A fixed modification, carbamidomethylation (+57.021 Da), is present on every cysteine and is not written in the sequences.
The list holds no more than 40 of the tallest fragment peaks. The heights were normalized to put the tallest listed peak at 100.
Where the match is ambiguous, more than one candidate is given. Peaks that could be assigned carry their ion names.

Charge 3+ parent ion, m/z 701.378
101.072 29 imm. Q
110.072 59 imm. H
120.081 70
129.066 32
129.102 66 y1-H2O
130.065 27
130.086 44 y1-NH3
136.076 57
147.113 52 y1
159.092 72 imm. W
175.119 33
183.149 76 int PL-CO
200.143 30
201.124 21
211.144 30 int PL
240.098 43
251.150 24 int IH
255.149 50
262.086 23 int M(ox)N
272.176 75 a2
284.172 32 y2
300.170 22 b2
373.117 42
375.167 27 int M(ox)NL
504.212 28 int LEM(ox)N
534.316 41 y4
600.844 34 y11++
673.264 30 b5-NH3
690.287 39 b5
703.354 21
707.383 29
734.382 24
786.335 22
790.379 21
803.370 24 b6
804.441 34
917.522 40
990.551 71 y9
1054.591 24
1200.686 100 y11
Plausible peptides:
* WLEM(ox)NLVPLGGTQIHLHK (90%)
PTMs: oxidation on M4
Explained intensity: 62%
Taxon: Homo sapiens

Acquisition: Source organism: Homo sapiens. Sample details: material: ejaculated spermatozoa. The protein sample was treated with trypsin for digestion. Fragmentation method: HCD.